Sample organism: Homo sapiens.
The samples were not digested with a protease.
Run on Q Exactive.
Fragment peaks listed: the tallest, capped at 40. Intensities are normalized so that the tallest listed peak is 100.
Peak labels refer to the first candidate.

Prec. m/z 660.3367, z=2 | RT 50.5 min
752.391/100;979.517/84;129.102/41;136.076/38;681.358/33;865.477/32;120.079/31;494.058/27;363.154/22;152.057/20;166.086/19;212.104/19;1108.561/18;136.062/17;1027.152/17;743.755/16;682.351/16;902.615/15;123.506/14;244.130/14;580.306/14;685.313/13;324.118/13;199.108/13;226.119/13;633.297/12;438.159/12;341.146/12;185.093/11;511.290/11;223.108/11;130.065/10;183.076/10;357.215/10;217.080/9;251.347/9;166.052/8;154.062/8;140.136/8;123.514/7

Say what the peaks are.
y(4) 580.306
y(5) +T 681.358
y(6) +A 752.391
y(7) +L 865.477
y(8) +N 979.517
y(9) +E 1108.561
b(2) +NP 212.104
b(3) +E 341.146
b(3)-NH3 324.118
b(4)-NH3 438.159
Y immonium 136.076

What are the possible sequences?
1) NPENLATLERY (high, 99%)

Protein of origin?
Eukaryotic translation initiation factor 3 subunit K (EIF3K, Q9UBQ5), residues 22 to 32.